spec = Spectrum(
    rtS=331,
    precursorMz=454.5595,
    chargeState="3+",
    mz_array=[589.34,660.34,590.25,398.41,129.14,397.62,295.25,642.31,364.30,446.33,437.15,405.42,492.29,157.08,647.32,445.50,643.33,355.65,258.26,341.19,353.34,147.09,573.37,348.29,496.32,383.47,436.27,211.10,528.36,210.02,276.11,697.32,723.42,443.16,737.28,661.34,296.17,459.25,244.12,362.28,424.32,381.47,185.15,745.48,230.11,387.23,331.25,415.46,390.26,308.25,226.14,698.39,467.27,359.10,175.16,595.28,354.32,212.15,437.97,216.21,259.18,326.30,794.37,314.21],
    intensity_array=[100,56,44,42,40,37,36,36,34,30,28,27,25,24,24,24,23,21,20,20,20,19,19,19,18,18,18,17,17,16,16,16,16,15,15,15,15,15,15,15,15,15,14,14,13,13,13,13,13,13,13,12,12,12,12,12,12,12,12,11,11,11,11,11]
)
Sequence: RSSQGGSLPSEEK
Confidence: confident, 99%
Other candidates: none close
PTMs: none | Formula: C54H92N18O23 | Precursor error: -1.2 ppm | Cleavages seen: 9 of 12 | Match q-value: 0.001 | Protein's organism: Homo sapiens | Peptide ends: one end was not made by the enzyme | Stretches of unproven order: R1-S2, S10-E11
Annotated peaks: 129.14 a1 or y1-H2O, 147.09 y1, 216.21 a2, 226.14 b2-H2O, 244.12 b2, 276.11 y2, 295.25 y5^2, 314.21 b3-NH3, 331.25 b3, 387.23 b8^2 or y3-H2O, 459.25 b4, 492.29 y4, 573.37 b6, 589.34 y5, 590.25 y5 13C, 642.31 b7-H2O, 660.34 b7, 661.34 b7 13C

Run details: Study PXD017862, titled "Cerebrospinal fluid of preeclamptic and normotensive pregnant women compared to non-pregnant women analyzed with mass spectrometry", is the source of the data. The analysed material came from Homo sapiens. CSF (1 mL) taken before anesthetic administration, centrifuged within one hour, stored at -80 °C; label-free LC-MS/MS on an Orbitrap Fusion Lumos. Experimental condition: material: cerebrospinal fluid. Proteolytic enzyme: trypsin. Setup: Orbitrap Fusion Lumos, HCD. Low-resolution MS/MS; allow 0.5 m/z on fragment masses.